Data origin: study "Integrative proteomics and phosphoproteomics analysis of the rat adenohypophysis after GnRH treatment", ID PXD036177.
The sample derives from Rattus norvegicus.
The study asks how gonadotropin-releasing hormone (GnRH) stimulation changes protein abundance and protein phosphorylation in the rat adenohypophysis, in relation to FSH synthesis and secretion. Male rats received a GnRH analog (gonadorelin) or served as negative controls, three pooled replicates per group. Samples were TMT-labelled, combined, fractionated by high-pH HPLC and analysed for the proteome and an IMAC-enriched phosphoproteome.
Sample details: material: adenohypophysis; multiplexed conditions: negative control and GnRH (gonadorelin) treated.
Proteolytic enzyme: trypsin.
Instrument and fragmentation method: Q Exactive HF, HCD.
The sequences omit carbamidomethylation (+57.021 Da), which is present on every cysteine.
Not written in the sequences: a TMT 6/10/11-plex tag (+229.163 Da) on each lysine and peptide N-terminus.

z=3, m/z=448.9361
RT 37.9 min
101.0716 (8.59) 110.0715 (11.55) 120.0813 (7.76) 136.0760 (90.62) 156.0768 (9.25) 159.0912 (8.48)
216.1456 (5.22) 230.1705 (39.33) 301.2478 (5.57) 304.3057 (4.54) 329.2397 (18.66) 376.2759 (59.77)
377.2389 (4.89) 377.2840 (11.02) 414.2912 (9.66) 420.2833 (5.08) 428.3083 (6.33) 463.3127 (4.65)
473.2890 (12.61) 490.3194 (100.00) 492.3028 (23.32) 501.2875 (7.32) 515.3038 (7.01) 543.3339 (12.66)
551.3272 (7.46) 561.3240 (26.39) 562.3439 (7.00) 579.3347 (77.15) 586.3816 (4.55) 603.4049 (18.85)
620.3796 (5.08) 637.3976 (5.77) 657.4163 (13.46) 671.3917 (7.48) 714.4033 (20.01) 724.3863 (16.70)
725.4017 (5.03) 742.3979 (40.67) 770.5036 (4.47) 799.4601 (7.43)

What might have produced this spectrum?
VYSYLNK
Posterior probability: 0.99
Other candidates: n/a

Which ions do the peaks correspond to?
imm(Y) = 136.08; tag ion = 230.17; a1+ = 301.25; b1+ = 329.24; y1+ = 376.28; y2-NH3+ = 473.29; y2+ = 490.32; b2+ = 492.30; b3-H2O+ = 561.32; b3+ = 579.33; y3-NH3+ = 586.38; y3+ = 603.40; a4+ = 714.40; b4-H2O+ = 724.39; b4+ = 742.40

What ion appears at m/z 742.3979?
The m/z 742.3979 peak is b4+, meaning the first 4 residues (VYSY), charge 1+.

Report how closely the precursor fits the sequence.
The theoretical value, m/z 448.9358, yields a relative error of +0.7 ppm.